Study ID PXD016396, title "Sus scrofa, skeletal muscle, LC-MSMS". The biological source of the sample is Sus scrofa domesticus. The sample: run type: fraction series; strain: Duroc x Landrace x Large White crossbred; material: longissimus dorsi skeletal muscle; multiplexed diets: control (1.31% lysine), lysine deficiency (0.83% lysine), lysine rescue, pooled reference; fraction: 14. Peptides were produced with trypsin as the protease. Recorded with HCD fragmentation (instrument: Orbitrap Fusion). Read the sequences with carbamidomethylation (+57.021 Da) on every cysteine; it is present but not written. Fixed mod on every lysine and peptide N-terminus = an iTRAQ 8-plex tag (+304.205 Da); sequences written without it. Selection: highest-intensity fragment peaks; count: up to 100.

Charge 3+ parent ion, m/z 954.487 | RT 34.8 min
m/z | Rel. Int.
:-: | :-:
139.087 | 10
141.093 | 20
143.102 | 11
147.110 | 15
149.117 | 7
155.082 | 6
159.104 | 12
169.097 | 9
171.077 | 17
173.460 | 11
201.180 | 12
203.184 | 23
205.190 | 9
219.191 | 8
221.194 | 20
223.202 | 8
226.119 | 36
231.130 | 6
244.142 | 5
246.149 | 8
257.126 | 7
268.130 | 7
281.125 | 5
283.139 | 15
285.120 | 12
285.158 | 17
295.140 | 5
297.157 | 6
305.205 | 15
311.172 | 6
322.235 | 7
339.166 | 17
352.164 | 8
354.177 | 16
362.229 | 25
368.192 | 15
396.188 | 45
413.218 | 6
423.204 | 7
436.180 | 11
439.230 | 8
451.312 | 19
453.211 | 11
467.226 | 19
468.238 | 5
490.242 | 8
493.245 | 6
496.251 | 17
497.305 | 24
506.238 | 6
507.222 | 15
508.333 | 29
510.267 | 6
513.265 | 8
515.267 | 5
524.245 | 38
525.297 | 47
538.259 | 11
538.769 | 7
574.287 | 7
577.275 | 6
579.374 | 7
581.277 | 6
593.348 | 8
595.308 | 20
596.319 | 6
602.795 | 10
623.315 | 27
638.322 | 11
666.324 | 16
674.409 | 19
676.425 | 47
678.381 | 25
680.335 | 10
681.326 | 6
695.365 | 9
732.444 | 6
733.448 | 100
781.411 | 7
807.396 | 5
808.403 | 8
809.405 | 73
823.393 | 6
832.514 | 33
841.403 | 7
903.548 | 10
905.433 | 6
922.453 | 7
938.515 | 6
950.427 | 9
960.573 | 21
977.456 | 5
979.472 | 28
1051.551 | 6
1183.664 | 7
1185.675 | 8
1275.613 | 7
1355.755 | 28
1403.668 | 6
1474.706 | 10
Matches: no confident match
Observed mass: 2860.439 Da